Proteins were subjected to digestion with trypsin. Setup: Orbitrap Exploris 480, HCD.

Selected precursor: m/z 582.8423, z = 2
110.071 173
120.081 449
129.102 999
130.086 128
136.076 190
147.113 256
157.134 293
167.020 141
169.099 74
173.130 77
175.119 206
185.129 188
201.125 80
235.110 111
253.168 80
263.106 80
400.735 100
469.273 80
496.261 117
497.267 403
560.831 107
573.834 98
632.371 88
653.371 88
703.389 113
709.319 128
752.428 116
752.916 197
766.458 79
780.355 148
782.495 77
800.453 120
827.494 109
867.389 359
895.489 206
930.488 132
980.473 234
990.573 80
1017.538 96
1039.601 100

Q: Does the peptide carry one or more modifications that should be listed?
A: None to report.

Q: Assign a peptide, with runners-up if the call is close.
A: {"LREITTIYR": "99%"}

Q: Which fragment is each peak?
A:
* 136.076 = imm Y
* 175.119 = y1
* 253.168 = b2-NH3
* 573.834 = precursor-H2O^2
* 653.371 = y5
* 766.458 = y6
* 827.494 = b7
* 895.489 = y7
* 990.573 = b8